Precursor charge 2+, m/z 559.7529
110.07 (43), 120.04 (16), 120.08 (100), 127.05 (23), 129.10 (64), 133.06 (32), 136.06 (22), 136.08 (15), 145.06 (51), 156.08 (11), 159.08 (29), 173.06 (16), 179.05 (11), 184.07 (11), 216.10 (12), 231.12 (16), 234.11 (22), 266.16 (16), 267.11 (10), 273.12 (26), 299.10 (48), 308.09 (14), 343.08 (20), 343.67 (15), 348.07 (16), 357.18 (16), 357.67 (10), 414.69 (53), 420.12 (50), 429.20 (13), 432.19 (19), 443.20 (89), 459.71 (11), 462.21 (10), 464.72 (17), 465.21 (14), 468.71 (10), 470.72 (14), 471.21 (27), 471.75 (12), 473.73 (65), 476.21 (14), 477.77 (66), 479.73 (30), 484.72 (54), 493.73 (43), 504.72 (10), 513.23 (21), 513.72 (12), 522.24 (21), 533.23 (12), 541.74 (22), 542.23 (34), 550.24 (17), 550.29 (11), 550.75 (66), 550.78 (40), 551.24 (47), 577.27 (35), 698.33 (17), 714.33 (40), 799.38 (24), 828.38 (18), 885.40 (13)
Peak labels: 110.07 (imm H) | 120.08 (imm F) | 133.06 (y_2) | 145.06 (a_2) | 159.08 (int GT) | 173.06 (b_2) | 216.10 (y_3-H2O) | 234.11 (y_3) | 273.12 (y_4-H2O) | 357.67 (b_6^2) | 414.69 (b_7^2) | 443.20 (b_8^2) | 464.72 (y_9-H2O^2) | 465.21 (y_9-NH3^2) | 473.73 (y_9^2) | 484.72 (b_9-H2O^2) | 493.73 (b_9^2) | 513.23 (b_10-H2O^2) | 513.72 (b_10-NH3^2) | 522.24 (b_10^2) | 542.23 (y_6) | 550.75 (precursor-H2O^2) | 551.24 (precursor-NH3^2) | 577.27 (b_5) | 698.33 (y_7) | 714.33 (b_6) | 799.38 (y_8) | 828.38 (b_7) | 885.40 (b_8)
First choice: GDFTRHNGTGG
Confidence: almost certain
Other candidates: none
Precursor mass error: +1.0 ppm
Matched intensity: 58%
Backbone bonds with an ion: 9 of 10
From protein: Peptidyl-prolyl cis-trans isomerase A (Ppia, P17742)
Organism: Mus musculus
Measured neutral mass: 1117.491 Da
Order not shown by the fragments: G1-D2

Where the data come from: The sample was prepared from Mus musculus. These are peptides measured without any protease digest. Fragmentation method: HCD.